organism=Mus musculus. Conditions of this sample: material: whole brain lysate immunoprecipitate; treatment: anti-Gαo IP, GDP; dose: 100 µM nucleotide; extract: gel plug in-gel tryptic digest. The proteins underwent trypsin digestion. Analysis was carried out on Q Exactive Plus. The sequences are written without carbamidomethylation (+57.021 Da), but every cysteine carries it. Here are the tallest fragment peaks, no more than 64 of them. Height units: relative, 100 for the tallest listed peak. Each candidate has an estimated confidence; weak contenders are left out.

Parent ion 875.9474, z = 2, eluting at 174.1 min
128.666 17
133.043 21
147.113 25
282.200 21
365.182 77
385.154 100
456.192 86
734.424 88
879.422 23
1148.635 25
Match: [Gln->pyro-Glu]-QICAFSDVLPVLFMK (prob. 90%)
Formula: C82H127N17O21S2 | Calculated monoisotopic mass: 1749.8834 Da | Cleavages seen: 5 of 14 | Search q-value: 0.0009 | Taxon: Mus musculus | Order not fixed by the main ion series: Q1-C3, S6-L9, P10-M14
Matched peaks: 133.043 -> Imm-C(cam) | 147.113 -> y_1+ | 385.154 -> b_3+ | 456.192 -> b_4+ | 734.424 -> y_6+ | 1148.635 -> y_10+